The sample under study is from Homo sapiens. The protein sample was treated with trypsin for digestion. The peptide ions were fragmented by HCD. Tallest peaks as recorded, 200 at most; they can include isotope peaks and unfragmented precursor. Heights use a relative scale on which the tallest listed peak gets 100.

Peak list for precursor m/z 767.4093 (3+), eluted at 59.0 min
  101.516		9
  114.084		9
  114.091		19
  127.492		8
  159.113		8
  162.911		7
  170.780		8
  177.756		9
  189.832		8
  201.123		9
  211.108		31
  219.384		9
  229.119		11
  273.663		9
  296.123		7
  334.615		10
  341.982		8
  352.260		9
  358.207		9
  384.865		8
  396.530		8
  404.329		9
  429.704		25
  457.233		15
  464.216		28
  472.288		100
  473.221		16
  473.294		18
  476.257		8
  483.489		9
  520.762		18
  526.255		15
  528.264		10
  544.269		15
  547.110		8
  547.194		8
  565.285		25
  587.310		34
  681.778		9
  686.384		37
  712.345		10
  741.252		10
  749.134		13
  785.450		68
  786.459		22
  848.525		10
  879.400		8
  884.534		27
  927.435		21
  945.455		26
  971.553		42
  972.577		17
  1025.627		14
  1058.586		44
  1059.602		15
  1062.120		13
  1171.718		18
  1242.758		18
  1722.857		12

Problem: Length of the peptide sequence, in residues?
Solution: Its length is 21 residues.

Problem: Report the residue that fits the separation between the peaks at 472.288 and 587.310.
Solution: Gap: 115.022 | Match: aspartate (D) | Residue mass: 115.027

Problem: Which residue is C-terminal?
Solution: R = arginine.

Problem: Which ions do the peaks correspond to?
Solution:
472.288,y4
587.310,y5 +D
686.384,y6 +V
785.450,y7 +V
971.553,y9 +SV
1058.586,y10 +S
229.119,b2 +[+42.0106]-VS
457.233,b4 +LD
544.269,b5 +S
358.207,y3-NH3
211.108,b2-H2O
526.255,b5-H2O
114.091,a1
201.123,a2
473.294,y4 iso1
786.459,y7 iso1

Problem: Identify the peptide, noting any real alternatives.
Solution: [+42.0106]-VSLDSWQSLALSSVVVDPSIR
P(correct): 0.99

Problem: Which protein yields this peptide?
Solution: Thyroglobulin (TG, P01266), residues 2088 to 2108.

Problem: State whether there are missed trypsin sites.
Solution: No, none.

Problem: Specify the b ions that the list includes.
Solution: b2, b4 and b5.